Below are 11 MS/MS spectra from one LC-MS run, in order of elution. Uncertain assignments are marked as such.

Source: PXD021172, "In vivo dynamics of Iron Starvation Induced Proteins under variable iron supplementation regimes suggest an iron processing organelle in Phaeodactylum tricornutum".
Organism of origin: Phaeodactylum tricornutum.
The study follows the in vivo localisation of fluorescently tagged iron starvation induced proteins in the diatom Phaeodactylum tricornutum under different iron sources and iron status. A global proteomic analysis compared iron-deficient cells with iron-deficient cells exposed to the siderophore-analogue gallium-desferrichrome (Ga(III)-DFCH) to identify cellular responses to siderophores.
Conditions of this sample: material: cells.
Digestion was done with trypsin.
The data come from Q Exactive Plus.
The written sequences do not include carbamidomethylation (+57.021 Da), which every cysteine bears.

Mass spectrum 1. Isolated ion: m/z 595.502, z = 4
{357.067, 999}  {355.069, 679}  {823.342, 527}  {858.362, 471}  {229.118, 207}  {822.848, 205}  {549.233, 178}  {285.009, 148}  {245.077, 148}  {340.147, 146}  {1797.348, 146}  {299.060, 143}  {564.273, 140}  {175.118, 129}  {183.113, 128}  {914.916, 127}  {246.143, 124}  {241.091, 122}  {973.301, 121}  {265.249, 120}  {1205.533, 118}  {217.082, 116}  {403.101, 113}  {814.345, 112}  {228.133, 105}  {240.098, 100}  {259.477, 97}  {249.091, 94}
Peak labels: [(246.143, "y2"), (564.273, "b10++"), (822.848, "b15++"), (858.362, "b16++"), (228.133, "y2-H2O"), (229.118, "y2-NH3"), (814.345, "b15-NH3++")]
Possible identities: {"VGTKHDM[Oxidation]KVDDGDDDASSDEQV": 0.60}

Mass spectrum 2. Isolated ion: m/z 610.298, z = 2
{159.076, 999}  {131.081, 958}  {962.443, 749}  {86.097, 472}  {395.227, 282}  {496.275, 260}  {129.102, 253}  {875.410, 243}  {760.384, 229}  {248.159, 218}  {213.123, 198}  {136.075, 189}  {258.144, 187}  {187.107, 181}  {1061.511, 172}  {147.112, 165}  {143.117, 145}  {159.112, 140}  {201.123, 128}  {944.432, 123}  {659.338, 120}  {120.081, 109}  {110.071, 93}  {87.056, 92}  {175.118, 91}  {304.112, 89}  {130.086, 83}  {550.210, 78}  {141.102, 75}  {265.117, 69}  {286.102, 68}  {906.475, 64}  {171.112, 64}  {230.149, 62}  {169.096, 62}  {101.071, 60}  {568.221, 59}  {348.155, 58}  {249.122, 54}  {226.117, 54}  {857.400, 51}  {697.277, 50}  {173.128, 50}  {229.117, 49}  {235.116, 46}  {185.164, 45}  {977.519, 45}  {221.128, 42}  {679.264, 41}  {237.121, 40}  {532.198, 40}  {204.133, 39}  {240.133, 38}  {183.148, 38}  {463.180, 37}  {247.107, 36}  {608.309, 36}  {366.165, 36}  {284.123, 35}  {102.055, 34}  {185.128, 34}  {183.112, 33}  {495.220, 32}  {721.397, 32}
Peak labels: nothing assigned
Possible identities: no confident match

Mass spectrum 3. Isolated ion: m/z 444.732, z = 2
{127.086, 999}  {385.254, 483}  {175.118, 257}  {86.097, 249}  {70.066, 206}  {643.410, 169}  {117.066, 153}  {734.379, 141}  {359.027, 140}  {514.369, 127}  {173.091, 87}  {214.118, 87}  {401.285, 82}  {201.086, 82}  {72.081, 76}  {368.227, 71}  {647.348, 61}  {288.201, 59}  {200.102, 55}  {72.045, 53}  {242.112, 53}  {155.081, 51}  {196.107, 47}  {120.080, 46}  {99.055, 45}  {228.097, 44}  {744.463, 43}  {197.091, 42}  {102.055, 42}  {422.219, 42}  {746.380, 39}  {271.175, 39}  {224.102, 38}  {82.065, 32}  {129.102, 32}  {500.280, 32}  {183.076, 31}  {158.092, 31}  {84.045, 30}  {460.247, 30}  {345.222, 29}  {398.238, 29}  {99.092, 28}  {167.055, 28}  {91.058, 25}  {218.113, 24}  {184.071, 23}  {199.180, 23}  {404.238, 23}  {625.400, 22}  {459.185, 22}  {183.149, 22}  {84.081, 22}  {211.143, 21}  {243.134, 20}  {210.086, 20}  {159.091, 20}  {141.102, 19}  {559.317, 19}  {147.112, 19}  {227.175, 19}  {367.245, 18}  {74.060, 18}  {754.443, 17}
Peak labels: nothing assigned
Possible identities: no peptide assigned

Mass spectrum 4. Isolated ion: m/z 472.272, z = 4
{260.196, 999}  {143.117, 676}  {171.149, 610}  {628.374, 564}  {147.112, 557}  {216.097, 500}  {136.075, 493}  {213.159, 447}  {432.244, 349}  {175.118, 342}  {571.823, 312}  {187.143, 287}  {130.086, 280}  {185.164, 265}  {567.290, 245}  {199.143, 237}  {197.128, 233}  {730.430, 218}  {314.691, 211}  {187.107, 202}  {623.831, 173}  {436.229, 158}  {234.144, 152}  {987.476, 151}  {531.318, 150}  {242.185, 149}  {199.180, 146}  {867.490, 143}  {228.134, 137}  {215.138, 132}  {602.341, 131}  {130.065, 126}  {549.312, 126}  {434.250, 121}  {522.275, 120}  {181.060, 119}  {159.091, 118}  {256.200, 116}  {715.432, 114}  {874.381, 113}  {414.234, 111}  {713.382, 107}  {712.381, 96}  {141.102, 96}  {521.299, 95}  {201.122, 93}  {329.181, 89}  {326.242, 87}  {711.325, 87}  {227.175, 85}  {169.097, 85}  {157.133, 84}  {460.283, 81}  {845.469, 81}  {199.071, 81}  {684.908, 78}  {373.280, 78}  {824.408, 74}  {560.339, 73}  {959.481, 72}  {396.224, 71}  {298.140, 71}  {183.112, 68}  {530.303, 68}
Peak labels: nothing assigned
Possible identities: unknown

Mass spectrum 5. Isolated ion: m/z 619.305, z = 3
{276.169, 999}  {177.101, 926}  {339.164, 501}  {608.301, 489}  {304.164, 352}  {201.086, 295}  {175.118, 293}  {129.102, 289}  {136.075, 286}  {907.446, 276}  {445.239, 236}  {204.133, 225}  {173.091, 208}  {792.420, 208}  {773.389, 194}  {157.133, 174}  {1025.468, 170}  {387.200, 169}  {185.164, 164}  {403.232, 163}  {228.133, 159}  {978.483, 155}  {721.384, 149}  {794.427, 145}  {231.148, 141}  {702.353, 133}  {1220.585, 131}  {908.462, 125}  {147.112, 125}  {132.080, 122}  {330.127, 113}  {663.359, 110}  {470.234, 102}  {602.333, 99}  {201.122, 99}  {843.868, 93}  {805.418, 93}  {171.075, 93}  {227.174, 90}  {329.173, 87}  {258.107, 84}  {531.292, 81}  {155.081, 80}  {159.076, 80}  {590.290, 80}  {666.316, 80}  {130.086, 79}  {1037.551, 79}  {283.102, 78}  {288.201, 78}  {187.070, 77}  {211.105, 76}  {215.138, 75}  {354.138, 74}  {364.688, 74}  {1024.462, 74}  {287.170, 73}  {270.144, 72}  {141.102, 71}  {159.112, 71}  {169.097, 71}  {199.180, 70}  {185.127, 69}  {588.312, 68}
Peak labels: nothing assigned
Possible identities: no confident match

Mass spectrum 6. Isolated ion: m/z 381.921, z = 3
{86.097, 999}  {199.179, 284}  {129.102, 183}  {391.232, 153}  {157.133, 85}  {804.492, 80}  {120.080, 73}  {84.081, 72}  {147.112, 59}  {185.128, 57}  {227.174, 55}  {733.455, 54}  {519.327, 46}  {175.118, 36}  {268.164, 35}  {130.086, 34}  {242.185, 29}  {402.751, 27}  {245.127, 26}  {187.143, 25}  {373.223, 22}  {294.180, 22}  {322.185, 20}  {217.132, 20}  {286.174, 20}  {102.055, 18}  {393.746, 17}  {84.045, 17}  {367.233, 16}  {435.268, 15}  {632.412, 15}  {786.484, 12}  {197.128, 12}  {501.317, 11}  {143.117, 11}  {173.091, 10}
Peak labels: nothing assigned
Possible identities: no reliable match

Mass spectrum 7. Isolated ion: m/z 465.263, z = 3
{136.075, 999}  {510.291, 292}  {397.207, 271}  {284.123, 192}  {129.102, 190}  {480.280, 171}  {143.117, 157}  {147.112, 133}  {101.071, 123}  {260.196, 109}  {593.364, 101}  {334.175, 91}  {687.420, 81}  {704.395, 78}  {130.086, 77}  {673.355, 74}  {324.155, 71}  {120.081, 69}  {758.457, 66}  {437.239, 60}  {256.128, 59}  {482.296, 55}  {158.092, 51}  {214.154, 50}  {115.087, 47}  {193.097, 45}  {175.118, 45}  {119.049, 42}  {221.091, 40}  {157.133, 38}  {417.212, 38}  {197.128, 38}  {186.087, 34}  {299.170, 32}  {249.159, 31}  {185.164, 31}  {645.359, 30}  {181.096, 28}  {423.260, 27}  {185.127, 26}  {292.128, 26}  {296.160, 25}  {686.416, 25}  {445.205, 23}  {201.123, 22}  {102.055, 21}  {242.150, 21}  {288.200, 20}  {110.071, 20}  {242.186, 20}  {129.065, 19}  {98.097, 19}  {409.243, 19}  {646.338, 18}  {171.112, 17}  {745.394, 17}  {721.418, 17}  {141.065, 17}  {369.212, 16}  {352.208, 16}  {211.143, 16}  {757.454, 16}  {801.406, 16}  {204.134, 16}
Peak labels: nothing assigned
Possible identities: no reliable match

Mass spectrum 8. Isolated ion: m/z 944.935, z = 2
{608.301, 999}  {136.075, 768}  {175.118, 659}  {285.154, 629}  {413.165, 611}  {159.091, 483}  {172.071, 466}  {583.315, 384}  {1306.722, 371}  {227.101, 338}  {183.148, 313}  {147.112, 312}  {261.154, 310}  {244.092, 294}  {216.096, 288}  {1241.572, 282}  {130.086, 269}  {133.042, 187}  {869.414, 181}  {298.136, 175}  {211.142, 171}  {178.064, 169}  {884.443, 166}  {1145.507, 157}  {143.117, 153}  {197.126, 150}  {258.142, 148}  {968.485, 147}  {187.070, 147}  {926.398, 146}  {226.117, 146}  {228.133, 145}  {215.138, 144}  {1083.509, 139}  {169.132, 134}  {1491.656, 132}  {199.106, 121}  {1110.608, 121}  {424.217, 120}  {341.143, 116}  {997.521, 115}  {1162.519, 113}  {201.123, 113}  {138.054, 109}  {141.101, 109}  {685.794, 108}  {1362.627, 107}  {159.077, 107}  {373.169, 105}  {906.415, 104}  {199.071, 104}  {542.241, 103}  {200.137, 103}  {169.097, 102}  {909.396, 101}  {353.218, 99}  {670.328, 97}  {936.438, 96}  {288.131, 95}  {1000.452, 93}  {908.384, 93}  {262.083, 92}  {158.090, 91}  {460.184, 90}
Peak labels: [(147.112, "y1"), (261.154, "y3"), (424.217, "y4"), (608.301, "y6"), (869.414, "y9"), (968.485, "y10"), (1083.509, "y11"), (1241.572, "y13"), (187.070, "b2"), (130.086, "y1-NH3"), (159.077, "a2"), (373.169, "internal SADV"), (136.075, "imm Y")]
Possible identities: {"GESSSSLSADVGGFPSYGGK": 0.90}

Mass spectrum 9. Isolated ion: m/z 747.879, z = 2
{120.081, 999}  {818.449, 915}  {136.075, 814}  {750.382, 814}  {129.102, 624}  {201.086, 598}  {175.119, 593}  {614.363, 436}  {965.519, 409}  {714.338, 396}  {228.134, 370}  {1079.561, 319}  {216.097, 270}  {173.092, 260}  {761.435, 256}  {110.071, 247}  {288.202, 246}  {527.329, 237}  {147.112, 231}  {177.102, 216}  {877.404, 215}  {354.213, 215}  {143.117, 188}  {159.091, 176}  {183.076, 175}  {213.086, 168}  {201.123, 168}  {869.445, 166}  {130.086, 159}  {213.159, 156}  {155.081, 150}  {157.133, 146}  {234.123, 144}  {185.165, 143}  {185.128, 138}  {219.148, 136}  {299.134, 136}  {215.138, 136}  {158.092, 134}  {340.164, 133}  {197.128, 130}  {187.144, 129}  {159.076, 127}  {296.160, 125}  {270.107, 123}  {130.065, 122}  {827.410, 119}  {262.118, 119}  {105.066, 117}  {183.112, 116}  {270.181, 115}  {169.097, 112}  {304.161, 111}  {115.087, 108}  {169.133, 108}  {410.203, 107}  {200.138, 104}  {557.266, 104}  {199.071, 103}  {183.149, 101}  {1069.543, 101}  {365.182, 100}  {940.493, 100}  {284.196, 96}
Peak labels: nothing assigned
Possible identities: unknown

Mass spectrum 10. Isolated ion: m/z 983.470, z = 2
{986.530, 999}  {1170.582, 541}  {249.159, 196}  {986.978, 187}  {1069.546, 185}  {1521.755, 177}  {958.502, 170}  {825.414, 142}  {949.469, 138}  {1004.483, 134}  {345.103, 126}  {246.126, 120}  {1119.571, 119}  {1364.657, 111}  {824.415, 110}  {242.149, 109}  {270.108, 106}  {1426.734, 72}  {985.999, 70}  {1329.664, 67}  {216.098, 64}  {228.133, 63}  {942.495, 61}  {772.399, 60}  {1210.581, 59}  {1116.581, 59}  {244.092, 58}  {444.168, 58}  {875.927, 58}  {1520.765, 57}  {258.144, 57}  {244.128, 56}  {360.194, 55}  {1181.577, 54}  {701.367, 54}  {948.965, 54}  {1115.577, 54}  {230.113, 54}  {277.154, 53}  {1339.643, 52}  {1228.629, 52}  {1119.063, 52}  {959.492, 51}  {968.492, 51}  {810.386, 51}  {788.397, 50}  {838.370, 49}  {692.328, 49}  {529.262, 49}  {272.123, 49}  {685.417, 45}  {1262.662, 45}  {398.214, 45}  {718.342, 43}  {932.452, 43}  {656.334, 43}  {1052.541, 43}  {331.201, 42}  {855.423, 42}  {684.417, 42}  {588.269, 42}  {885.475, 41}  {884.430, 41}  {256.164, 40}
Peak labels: nothing assigned
Possible identities: no peptide assigned

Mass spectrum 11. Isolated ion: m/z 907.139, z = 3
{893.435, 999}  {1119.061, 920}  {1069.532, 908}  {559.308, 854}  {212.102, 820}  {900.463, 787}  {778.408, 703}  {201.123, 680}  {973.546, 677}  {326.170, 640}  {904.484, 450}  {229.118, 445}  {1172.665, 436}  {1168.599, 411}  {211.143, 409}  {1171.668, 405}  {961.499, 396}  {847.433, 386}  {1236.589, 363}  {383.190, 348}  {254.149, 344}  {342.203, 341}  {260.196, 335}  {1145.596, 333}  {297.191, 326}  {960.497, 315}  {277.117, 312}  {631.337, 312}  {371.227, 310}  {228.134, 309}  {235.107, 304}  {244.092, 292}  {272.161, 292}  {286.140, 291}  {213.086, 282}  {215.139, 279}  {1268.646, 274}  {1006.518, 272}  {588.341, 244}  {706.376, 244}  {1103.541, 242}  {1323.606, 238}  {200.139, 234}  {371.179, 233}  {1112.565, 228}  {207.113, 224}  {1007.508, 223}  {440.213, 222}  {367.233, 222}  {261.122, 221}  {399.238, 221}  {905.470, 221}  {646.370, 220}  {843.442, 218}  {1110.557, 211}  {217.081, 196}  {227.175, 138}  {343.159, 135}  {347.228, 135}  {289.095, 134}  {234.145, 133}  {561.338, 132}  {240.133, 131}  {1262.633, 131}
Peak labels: [(234.145, "y2"), (347.228, "y3"), (559.308, "y5"), (706.376, "y6"), (1171.668, "y11"), (904.484, "y17++"), (1112.565, "y20++"), (286.140, "b3"), (383.190, "b4"), (1007.508, "b19++"), (1172.665, "y11 13C")]
Possible identities: {"GDLPICQQPTGPFHPLAALFPDLSK": 0.90}